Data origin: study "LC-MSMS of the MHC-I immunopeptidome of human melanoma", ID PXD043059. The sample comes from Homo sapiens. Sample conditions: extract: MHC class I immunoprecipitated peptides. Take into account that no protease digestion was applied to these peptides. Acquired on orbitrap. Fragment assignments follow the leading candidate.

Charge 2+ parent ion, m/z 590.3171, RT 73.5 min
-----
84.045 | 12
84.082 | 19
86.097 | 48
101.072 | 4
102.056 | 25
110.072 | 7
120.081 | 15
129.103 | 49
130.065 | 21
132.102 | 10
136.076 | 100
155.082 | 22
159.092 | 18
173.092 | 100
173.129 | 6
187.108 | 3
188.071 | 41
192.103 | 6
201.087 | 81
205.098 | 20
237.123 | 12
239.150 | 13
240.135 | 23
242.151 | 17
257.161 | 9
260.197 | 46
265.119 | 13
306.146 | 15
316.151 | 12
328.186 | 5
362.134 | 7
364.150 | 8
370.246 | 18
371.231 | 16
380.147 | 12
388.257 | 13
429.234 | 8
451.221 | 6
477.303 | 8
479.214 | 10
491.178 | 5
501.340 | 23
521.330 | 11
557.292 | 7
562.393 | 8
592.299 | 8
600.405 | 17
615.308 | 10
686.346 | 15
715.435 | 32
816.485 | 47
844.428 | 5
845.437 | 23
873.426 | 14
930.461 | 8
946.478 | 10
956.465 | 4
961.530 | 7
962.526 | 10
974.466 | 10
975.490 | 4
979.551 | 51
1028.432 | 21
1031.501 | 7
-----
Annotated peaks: 132.102 y1 +I, 260.197 y2 +K, 388.257 y3 +Q, 501.340 y4 +L, 600.405 y5 +V, 715.435 y6 +D, 816.485 y7 +T, 979.551 y8 +Y, 201.087 b2 +AE, 364.150 b3 +Y, 370.246 y3-H2O, 371.231 y3-NH3, 961.530 y8-H2O, 962.526 y8-NH3, 1031.501 b9-NH3, 173.092 a2, 237.123 int YT-CO, 242.151 int LQ, 257.161 int QK, 265.119 int YT, 316.151 int TDV, 328.186 int DVL, 362.134 int YTD-H2O, 380.147 int YTD, 429.234 int TDVL, 479.214 int YTDV, 84.045 imm E-H2O, 84.082 imm K-NH3, 86.097 imm L/I, 101.072 imm Q, 102.056 imm E, 136.076 imm Y
Sequence: AEYTDVLQKI (99%)
Formula: C53H86N12O18 | Error: +1.1 ppm | Cleavages seen: 8 of 9 | Source protein: Epidermal growth factor receptor kinase substrate 8-like protein 1 (EPS8L1, Q8TE68) | Residues: 314-323 | Measured neutral mass: 1178.620 Da